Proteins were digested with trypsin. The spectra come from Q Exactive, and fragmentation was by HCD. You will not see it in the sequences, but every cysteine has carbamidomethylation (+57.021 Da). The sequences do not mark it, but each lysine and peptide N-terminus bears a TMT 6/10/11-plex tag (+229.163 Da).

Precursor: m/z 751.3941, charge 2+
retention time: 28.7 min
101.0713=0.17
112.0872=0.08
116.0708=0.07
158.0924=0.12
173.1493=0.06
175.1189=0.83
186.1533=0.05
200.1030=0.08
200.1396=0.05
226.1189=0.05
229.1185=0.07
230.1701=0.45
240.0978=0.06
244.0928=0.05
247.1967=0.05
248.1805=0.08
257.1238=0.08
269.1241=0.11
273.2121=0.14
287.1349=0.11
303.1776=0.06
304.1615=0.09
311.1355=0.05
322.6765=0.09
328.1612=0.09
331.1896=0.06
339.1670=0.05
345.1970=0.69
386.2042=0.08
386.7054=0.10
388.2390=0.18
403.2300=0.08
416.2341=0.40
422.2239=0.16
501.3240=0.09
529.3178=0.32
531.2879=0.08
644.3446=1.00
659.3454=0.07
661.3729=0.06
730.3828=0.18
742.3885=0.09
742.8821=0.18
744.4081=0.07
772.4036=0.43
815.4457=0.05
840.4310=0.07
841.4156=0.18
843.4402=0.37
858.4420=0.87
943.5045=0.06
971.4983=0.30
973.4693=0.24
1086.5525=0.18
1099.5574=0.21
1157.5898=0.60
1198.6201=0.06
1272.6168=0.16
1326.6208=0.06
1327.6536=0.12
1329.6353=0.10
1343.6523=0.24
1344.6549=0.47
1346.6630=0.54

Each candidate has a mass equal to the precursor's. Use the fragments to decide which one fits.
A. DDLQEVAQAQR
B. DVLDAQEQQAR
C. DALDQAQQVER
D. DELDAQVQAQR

DALDQAQQVER, listed as C.

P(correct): 0.99
Peak labels:
644.3446	b(4)
858.4420	y(7)
175.1189	y(1)
345.1970	b(1)
1157.5898	y(10)
230.1701	intact tag
772.4036	b(5)
416.2341	b(2)
843.4402	b(6)
529.3178	b(3)
971.4983	b(7)
973.4693	y(8)
1099.5574	b(8)
841.4156	y(7)-NH3
1086.5525	y(9)
730.3828	y(6)
388.2390	a(2)
742.8821	parent-NH3^2
101.0713	imm. Q
158.0924	y(1)-NH3
287.1349	y(2)-NH3
742.3885	parent-H2O^2
328.1612	int. QAQ
501.3240	a(3)
304.1615	y(2)
403.2300	y(3)
200.1030	int. QA
112.0872	imm. R-NH3
257.1238	int. QQ
531.2879	y(4)
386.2042	y(3)-NH3
840.4310	y(7)-H2O
229.1185	int. LD
744.4081	a(5)
659.3454	y(5)
943.5045	a(7)
1198.6201	b(9)
244.0928	int. DQ
815.4457	a(6)